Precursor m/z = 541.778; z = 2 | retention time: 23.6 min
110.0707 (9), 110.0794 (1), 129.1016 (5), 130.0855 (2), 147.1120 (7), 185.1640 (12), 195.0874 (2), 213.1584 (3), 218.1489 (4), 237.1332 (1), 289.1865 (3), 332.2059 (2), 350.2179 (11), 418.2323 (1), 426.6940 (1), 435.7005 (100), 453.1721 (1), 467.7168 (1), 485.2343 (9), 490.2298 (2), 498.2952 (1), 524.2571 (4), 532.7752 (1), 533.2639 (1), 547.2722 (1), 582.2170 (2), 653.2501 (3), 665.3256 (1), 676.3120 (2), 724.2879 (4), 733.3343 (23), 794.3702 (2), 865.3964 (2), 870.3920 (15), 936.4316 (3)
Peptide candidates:
- LVHGEEEAAK (0.99)
PTMs: none
Theoretical neutral mass: 1081.5404 Da
Cleavages seen: 9 of 9
Neutral mass: 1081.541 Da
Peak labels: 110.0707 is imm H | 129.1016 is y1-H2O | 130.0855 is y1-NH3 | 147.1120 is y1 | 185.1640 is a2 | 195.0874 is int(HG) | 213.1584 is b2 | 218.1489 is y2 | 237.1332 is int(VH) | 289.1865 is y3 | 332.2059 is b3-H2O | 350.2179 is b3 | 418.2323 is y4 | 426.6940 is y8-H2O^2+ | 435.7005 is y8^2+ | 453.1721 is int(HGEE) | 485.2343 is y9^2+ | 532.7752 is parent-H2O^2+ | 533.2639 is parent-NH3^2+ | 547.2722 is y5 | 665.3256 is b6 | 676.3120 is y6 | 733.3343 is y7 | 794.3702 is b7 | 865.3964 is b8 | 870.3920 is y8 | 936.4316 is b9

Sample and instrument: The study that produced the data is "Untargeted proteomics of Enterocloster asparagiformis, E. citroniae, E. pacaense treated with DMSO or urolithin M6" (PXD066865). The protease here was trypsin. The mass spectrometer used for acquisition was Orbitrap Fusion.